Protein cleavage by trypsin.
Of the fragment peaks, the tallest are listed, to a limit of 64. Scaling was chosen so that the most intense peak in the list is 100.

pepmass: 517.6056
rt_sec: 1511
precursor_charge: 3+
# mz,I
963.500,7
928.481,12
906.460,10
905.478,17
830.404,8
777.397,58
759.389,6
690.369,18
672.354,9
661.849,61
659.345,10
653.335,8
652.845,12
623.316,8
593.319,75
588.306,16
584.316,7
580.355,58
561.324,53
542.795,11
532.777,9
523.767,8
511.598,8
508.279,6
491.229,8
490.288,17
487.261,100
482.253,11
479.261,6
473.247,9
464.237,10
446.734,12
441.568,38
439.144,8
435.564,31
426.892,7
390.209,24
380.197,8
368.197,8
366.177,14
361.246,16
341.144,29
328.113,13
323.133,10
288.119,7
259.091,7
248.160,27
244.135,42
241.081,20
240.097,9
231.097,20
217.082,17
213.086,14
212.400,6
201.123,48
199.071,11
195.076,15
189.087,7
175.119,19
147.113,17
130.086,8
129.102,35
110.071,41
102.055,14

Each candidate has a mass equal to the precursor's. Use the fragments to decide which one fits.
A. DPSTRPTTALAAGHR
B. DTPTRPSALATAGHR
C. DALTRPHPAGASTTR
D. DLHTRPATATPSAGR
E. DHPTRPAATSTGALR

Choice D (DLHTRPATATPSAGR).

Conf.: 0.99
Ion assignments: 110.071 (imm H) | 175.119 (y1) | 201.123 (a2) | 244.135 (y5^2+) | 366.177 (b3) | 390.209 (y4) | 441.568 (y13^3+) | 446.734 (b8^2+) | 473.247 (b9-H2O^2+) | 479.261 (y14^3+) | 482.253 (b9^2+) | 487.261 (y5) | 511.598 (parent-H2O^3+) | 523.767 (b10-H2O^2+) | 532.777 (b10^2+) | 542.795 (y11^2+) | 584.316 (y12-H2O^2+) | 588.306 (y6) | 593.319 (y12^2+) | 652.845 (y13-H2O^2+) | 653.335 (y13-NH3^2+) | 659.345 (y7) | 661.849 (y13^2+) | 928.481 (y10) | 963.500 (b9)
Apparently also in the isolation window: EESEAELTK (2+), giving 147.113 (y1) | 248.160 (y2) | 259.091 (b2) | 361.246 (y3) | 490.288 (y4) | 561.324 (y5) | 690.369 (y6) | 777.397 (y7)